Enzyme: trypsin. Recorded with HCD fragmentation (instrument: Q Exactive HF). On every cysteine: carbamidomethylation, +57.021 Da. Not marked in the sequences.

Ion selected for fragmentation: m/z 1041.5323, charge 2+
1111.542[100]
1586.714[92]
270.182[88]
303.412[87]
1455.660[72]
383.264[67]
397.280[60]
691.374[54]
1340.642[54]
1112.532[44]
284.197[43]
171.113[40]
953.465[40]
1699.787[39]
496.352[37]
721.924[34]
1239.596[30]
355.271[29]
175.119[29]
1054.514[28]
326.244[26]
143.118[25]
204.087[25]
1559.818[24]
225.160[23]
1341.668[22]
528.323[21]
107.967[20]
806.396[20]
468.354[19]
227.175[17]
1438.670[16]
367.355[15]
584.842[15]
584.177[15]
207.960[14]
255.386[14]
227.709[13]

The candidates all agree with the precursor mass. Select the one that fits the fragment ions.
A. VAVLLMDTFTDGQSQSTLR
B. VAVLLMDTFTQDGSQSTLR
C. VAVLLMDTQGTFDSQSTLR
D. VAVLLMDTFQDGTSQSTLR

C, that is, VAVLLMDTQGTFDSQSTLR.

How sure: 99%
What each peak is: y10 (1111.542) | y14 (1586.714) | b3 (270.182) | y13 (1455.660) | b4 (383.264) | internal-AVLL (397.280) | y6 (691.374) | y12 (1340.642) | internal-AVL (284.197) | b2 (171.113) | y8 (953.465) | y15 (1699.787) | b5 (496.352) | y11 (1239.596) | a4 (355.271) | y1 (175.119) | y9 (1054.514) | internal-VLL (326.244) | a2 (143.118) | y7 (806.396) | a5 (468.354) | internal-LL (227.175) | y13-NH3 (1438.670)